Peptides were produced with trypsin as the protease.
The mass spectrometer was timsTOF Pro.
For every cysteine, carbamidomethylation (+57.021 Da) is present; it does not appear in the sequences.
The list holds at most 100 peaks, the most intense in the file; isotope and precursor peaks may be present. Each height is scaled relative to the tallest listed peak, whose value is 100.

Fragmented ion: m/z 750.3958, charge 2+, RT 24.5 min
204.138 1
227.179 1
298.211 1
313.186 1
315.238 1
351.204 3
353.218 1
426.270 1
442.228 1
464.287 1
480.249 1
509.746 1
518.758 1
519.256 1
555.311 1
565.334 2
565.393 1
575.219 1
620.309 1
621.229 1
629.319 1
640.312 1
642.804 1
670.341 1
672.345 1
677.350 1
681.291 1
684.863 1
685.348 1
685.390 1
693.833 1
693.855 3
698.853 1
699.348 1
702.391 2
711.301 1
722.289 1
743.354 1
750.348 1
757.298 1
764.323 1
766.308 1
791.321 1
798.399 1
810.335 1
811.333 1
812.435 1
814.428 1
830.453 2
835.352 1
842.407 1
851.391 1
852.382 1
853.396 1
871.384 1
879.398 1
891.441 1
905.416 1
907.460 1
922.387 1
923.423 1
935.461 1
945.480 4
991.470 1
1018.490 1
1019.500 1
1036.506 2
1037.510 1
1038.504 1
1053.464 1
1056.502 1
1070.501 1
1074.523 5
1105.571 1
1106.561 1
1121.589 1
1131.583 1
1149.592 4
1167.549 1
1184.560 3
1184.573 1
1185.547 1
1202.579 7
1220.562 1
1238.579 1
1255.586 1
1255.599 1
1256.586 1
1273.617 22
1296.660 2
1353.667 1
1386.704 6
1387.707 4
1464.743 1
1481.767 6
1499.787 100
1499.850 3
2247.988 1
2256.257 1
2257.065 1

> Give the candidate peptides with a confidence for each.
LLAQEDQHTIFGK, high

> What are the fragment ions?
227.179 -> b(2), 298.211 -> b(3), 313.186 -> LAQ internal, 351.204 -> y(3), 426.270 -> b(4), 442.228 -> LAQE internal, 464.287 -> y(4), 518.758 -> b(9)++, 519.256 -> b(9)++ M+1, 555.311 -> b(5), 565.334 -> y(5), 670.341 -> b(6), 677.350 -> b(12)++, 685.348 -> y(12)-NH3++, 693.855 -> y(12)++, 702.391 -> y(6), 798.399 -> b(7), 812.435 -> y(7)-H2O, 830.453 -> y(7), 907.460 -> a(8), 935.461 -> b(8), 945.480 -> y(8), 1018.490 -> b(9)-H2O, 1036.506 -> b(9), 1037.510 -> b(9) M+1, 1038.504 -> b(9) M+2, 1074.523 -> y(9), 1121.589 -> a(10), 1131.583 -> b(10)-H2O, 1149.592 -> b(10), 1184.560 -> y(10)-H2O, 1185.547 -> y(10)-NH3, 1202.579 -> y(10), 1255.599 -> y(11)-H2O, 1273.617 -> y(11), 1296.660 -> b(11), 1386.704 -> y(12), 1387.707 -> y(12) M+1, 1499.787 -> prec